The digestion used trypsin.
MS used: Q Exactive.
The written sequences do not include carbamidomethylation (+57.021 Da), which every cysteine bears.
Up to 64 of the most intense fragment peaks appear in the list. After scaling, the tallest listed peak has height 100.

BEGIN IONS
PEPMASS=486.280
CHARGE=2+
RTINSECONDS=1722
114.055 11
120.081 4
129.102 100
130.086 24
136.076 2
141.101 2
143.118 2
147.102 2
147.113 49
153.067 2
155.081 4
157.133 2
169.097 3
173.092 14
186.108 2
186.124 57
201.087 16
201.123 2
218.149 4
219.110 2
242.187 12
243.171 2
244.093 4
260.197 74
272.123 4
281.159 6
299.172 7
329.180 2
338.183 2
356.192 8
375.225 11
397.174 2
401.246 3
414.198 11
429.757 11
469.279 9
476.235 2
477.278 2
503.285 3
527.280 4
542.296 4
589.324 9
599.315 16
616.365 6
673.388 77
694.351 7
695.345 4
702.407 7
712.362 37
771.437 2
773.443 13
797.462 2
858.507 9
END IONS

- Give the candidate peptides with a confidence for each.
  (ac)-AGKGLQDLK, 0.99

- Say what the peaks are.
  147.113 (y1); 260.197 (y2); 375.225 (y3); 503.285 (y4); 616.365 (y5); 673.388 (y6); 401.246 (y7^2); 858.507 (y8); 429.757 (y8^2); 114.055 (b1); 299.172 (b3); 356.192 (b4); 469.279 (b5); 712.362 (b7); 129.102 (y1-18); 130.086 (y1-17); 242.187 (y2-18); 243.171 (y2-17); 153.067 (b2-18); 281.159 (b3-18); 338.183 (b4-18); 694.351 (b7-18); 695.345 (b7-17); 477.278 (parent-18^2); 186.124 (int. GK); 244.093 (int. QD); 414.198 (int. GLQD)

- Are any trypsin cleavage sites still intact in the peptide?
  Yes; the enzyme missed 1, after K3.

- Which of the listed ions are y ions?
  y1, y2, y3, y4, y5, y6, y7 and y8.

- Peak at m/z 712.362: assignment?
  m/z 712.362 is b7: the first 7 residues (AGKGLQD), charge 1+.

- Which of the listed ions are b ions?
  b1, b3, b4, b5 and b7.